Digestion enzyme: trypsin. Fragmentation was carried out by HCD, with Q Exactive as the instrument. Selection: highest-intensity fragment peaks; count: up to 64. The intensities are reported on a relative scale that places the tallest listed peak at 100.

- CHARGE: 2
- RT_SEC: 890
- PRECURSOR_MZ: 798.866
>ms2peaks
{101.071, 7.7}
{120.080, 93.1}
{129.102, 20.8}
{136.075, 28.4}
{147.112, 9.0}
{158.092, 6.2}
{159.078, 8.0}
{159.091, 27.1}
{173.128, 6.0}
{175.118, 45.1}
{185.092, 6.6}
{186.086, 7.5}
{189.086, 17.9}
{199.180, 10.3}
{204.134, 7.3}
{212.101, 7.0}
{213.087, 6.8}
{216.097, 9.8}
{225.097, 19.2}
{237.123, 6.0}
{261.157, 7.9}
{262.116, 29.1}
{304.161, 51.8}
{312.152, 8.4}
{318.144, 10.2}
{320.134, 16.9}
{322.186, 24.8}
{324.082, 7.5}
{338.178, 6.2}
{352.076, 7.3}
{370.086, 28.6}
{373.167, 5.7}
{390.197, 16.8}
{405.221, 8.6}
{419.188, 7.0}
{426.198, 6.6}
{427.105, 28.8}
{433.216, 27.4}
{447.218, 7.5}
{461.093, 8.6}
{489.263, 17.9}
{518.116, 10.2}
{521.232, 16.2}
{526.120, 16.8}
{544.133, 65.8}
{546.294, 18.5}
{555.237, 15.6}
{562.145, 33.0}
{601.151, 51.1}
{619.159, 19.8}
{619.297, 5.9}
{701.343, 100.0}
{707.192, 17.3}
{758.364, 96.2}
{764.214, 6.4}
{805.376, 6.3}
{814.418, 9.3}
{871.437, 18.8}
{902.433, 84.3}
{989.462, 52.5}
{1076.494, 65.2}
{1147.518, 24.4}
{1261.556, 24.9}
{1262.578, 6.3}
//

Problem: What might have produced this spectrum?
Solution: STFNASSPWSIDER
Est. probability: 99%

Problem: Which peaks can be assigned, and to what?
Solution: 120.080 is F immonium, 158.092 is y1-17, 159.091 is W immonium, 175.118 is y1, 189.086 is b2, 304.161 is y2, 318.144 is b3-18, 419.188 is y3, 521.232 is b5, 619.297 is y5, 805.376 is y6, 902.433 is y7, 989.462 is y8, 1076.494 is y9, 1147.518 is y10, 1261.556 is y11